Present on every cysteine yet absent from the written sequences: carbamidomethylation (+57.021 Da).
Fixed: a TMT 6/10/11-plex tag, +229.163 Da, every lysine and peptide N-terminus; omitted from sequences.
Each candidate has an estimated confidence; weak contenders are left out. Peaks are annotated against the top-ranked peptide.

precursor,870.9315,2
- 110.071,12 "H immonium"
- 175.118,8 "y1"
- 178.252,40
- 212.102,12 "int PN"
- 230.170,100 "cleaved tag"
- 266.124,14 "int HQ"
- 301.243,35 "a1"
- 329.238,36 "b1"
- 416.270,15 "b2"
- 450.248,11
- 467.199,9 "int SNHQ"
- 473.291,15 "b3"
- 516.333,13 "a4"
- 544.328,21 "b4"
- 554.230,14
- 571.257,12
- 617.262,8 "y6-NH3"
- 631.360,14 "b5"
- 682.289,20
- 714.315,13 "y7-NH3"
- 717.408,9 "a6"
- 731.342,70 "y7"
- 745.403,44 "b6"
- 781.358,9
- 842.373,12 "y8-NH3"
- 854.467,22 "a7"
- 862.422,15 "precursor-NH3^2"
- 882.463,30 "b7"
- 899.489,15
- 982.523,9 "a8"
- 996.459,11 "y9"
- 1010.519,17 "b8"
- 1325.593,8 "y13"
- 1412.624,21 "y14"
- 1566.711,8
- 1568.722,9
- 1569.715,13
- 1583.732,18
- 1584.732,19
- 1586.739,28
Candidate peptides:
- VSGASNHQPNSNSGR: high
Molecular formula: C66[13C]4H114N25[15N]O26 | Calculated mass: 1739.8502 Da | Error: -1.0 ppm | Bond coverage: 9 of 14 | From protein: Isoleucine--tRNA ligase, mitochondrial (IARS2, Q9NSE4) | Location: 45-59 | Neutral mass: 1739.848 Da | Order not shown by the fragments: P9-G14

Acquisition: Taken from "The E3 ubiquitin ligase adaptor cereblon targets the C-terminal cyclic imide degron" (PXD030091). Organisms in this study: Homo sapiens and Bos taurus. Conditions of this sample: strain: MM.1S; material: cultured cells; extract: tryptic peptides, high-pH reversed-phase fraction; fraction: 8. For digestion, trypsin was used. Run on Orbitrap Fusion Lumos, fragmented with HCD.